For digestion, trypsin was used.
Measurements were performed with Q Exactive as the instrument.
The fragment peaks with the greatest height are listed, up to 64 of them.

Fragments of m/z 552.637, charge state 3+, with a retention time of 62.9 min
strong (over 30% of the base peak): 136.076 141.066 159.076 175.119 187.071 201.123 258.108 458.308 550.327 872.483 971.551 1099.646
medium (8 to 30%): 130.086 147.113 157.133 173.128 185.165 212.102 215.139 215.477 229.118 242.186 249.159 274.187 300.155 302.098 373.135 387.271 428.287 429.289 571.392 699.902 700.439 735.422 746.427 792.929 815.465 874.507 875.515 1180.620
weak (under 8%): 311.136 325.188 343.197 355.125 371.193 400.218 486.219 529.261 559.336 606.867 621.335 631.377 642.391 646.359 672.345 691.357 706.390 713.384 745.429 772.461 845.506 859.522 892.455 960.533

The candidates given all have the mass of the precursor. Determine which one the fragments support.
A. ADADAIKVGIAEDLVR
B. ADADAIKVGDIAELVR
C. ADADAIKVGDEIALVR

C
Per candidate, the matched b and y ions number 16 for A, 17 for B and 19 for C.

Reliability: 99%
Labelled peaks:
159.076  a2+
175.119  y1+
187.071  b2+
242.186  internal IK
258.108  b3+
274.187  y2+
300.155  internal DAI
302.098  internal DAD
355.125  b4-H2O+
371.193  internal ADAI
373.135  b4+
387.271  y3+
400.218  internal KVGD
458.308  y4+
550.327  y10++
571.392  y5+
606.867  y11++
642.391  y12++
699.902  y13++
700.439  y6+
735.422  y14++
792.929  y15++
815.465  y7+
872.483  y8+
971.551  y9+
1099.646  y10+